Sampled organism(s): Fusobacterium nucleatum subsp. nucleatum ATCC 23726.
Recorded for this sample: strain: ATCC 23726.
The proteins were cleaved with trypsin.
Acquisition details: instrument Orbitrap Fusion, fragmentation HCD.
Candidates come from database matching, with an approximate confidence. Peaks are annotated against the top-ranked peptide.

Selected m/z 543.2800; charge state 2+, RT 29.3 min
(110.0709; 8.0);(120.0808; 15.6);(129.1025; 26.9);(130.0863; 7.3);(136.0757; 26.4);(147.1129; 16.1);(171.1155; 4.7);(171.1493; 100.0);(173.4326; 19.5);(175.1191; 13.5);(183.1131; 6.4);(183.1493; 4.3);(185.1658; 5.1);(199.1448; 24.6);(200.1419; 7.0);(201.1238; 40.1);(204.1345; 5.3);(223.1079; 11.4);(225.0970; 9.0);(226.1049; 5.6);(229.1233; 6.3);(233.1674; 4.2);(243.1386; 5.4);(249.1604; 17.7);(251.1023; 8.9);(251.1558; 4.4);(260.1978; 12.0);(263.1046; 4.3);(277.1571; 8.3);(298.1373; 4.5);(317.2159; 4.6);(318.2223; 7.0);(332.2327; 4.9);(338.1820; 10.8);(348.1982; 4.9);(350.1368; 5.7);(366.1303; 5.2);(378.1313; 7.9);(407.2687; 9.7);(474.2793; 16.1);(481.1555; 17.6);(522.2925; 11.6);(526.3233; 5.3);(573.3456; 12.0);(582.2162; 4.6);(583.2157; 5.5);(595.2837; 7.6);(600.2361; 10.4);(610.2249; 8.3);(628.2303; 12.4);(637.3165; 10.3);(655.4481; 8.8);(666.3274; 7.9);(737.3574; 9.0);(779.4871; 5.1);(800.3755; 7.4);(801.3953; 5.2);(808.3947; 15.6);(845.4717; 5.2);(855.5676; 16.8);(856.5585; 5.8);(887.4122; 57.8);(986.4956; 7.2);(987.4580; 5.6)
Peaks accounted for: y1 +K at 147.11; y2 +I at 260.20; y3 +F at 407.27; y4 +D at 522.29; y5 +D at 637.32; y6 +Y at 800.38; y7 +S at 887.41; y8 +V at 986.50; b2 +VV at 199.14; y1-H2O at 129.10; y1-NH3 at 130.09; a2 at 171.15; int. SYD at 366.13; int. DDF at 378.13; int. SYDD at 481.16; F immonium at 120.08; Y immonium at 136.08
Sequences that fit:
- VVSYDDFIK - firm
Mods: none | Calculated mass: 1084.5441 Da | Mass error: +1.3 ppm | Share of listed intensity explained: 47% | Bonds covered: 8 of 8 | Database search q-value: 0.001 | From protein: Ribosome-binding ATPase YchF (ychF, A0A323U7I1) | Residues: 322-330 | Species: Fusobacterium nucleatum | Neutral mass: 1084.545 Da